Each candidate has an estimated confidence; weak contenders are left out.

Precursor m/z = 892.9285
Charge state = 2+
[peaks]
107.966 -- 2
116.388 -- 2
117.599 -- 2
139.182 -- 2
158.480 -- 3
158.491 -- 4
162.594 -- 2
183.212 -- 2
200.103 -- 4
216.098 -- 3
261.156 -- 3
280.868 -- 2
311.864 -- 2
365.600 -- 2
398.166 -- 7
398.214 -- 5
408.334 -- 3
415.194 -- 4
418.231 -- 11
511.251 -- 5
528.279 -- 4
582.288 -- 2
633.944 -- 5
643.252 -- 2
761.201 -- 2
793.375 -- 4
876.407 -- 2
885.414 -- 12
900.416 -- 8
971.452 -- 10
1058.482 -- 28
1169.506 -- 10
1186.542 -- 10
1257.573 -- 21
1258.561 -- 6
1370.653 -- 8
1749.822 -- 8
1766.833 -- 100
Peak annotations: 200.103 (b2) | 216.098 (int SQ) | 261.156 (y3) | 398.166 (b4-NH3) | 398.214 (y4) | 415.194 (b4) | 511.251 (b5-NH3) | 528.279 (b5) | 582.288 (b6-NH3) | 793.375 (y16 2+) | 900.416 (y9) | 971.452 (y10) | 1058.482 (y11) | 1169.506 (y12-NH3) | 1186.542 (y12) | 1257.573 (y13) | 1370.653 (y14)
Best hit: QASQLAQSASDTAQHGGK
P(correct): 0.99
PTMs: none; Monoisotopic mass: 1783.8449 Da; Cleavages seen: 9 of 17; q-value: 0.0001; Measured neutral mass: 1783.842 Da; Stretches of unproven order: Q1-A2, S3-Q4, S10-Q14, G16-K18

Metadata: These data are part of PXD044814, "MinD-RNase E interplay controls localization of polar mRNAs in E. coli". Derived from Escherichia coli. Conditions of this sample: strain: chi1488 (minicell-producing); material: minicells (cell poles); extract: anti-GFP pull-down of MS2-GFP-bound RNA, on-bead tryptic digest. Proteolysis: trypsin. For these measurements the instrument was Q Exactive Plus. The software merged each recognised isotope cluster into one peak at charge 1.